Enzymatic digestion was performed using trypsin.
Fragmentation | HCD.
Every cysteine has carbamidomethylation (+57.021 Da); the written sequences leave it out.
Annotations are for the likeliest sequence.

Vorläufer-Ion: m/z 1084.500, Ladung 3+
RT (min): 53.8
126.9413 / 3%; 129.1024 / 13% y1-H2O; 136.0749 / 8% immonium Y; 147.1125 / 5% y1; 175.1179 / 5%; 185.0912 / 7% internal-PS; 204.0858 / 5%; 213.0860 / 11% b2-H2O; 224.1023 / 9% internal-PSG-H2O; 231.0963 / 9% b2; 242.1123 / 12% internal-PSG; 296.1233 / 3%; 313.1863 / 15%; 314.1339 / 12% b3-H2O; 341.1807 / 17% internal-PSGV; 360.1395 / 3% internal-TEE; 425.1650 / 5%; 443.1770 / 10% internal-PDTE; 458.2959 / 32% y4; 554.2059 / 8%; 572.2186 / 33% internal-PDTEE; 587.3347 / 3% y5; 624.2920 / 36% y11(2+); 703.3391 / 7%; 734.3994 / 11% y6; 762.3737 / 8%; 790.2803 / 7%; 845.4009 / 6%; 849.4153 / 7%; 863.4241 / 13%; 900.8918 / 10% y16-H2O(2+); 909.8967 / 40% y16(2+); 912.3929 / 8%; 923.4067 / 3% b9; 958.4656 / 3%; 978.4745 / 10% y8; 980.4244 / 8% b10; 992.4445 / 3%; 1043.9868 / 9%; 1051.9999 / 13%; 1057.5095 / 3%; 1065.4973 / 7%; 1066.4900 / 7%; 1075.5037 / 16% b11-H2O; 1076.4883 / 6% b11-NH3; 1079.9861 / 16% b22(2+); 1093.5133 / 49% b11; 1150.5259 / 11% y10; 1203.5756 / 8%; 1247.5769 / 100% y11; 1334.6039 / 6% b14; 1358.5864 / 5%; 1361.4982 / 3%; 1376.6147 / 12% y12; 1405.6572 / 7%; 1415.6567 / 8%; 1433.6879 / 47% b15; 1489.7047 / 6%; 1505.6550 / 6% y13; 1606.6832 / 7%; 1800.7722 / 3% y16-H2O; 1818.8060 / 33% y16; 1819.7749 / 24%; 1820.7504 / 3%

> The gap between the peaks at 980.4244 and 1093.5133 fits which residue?
Observed 113.0889, residue mass 113.0841, matched to leucine or isoleucine (L/I).

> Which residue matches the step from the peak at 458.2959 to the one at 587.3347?
The separation is 129.0388, consistent with glutamate (E) at residue mass 129.0426.

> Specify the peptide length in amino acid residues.
Number of residues: 31.

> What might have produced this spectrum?
TETKEGGYGGLPSGVPDTEEPGDEDFEPTIK
Certainty: 0.98

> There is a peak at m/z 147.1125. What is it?
What appears at m/z 147.1125 is y1, namely the last residue (K), charge 1+.

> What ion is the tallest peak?
mz=1247.5769; ion=y11; description=the last 11 residues (PGDEDFEPTIK), charge 1+